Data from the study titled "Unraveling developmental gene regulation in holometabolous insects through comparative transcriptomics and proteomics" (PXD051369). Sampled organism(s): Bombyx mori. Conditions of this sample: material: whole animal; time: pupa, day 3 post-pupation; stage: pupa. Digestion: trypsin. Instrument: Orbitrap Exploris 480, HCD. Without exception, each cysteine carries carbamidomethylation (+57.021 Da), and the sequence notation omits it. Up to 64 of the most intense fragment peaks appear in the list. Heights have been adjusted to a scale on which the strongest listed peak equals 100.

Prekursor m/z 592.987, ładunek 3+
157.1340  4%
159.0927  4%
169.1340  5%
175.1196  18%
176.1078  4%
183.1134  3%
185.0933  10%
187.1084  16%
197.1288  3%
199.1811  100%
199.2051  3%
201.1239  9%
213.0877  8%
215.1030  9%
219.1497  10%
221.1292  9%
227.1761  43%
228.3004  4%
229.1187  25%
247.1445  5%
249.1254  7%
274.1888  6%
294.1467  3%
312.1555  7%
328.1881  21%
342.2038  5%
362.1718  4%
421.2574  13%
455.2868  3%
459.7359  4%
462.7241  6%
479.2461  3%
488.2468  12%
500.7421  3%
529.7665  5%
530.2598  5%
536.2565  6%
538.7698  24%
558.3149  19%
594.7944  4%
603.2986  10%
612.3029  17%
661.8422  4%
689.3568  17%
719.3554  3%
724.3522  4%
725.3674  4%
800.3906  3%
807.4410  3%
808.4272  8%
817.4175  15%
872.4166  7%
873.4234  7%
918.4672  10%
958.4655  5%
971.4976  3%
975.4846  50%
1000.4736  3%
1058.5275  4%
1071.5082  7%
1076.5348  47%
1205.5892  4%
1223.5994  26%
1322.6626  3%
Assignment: LILDVFTGTQMHFVR (99%)
Formula: C82H129N21O21S | Monoisotopic mass: 1775.9393 Da | Share of listed intensity explained: 83% | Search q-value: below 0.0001 | Organism: Bombyx mori | Neutral mass: 1775.939 Da | Order taken from the database: none
Peaks accounted for: [(175.1196, "y1"), (187.1084, "int DV-CO"), (199.1811, "a2"), (201.1239, "int LD-CO"), (215.1030, "int DV"), (219.1497, "int VF-CO"), (221.1292, "int FT-CO"), (227.1761, "b2"), (229.1187, "int LD"), (247.1445, "int VF"), (249.1254, "int FT"), (274.1888, "y2"), (328.1881, "int LDV"), (342.2038, "int ILD"), (362.1718, "int DVF"), (421.2574, "y3"), (455.2868, "b4"), (459.7359, "y7²⁺"), (479.2461, "y8-H2O²⁺"), (488.2468, "y8²⁺"), (529.7665, "y9-H2O²⁺"), (530.2598, "y9-NH3²⁺"), (538.7698, "y9²⁺"), (558.3149, "y4"), (603.2986, "y10-H2O²⁺"), (612.3029, "y10²⁺"), (661.8422, "y11²⁺"), (689.3568, "y5"), (719.3554, "y12²⁺"), (800.3906, "y6-NH3"), (817.4175, "y6"), (918.4672, "y7"), (958.4655, "y8-NH3"), (975.4846, "y8"), (1058.5275, "y9-H2O"), (1076.5348, "y9"), (1205.5892, "y10-H2O"), (1223.5994, "y10"), (1322.6626, "y11")]